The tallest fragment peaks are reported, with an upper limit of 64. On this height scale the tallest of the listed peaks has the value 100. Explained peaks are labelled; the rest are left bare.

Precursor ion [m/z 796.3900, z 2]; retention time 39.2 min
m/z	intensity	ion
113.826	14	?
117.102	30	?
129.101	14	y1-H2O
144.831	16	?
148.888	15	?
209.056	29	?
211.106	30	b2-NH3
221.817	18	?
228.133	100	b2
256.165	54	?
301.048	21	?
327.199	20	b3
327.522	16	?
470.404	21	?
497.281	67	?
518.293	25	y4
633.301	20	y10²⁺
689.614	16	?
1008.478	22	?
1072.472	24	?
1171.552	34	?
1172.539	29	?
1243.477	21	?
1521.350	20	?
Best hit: VQVIDAM[Oxidation]WDNKEK, highly likely, 90%
Modified residues: oxidation on M7
Formula: C69H110N18O23S
Calculated mass: 1590.7712 Da
Intensity explained: 31%
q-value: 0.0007
Taxon: Nitrospira moscoviensis
Residues whose order the peaks leave open: V1-Q2, I4-D9, N10-K13

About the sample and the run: Organism(s): Nitrospira moscoviensis. Sample conditions: run type: fraction series; strain: M-1; genome: NZ_CP011801.1; material: cells; medium: NOB mineral salts medium with nitrite; setting: membrane bioreactor, steady state; extract: soluble protein fraction, high pH reversed-phase fractionated; fraction: high pH fraction 4. Proteins were proteolysed with trypsin. MS used: Q Exactive.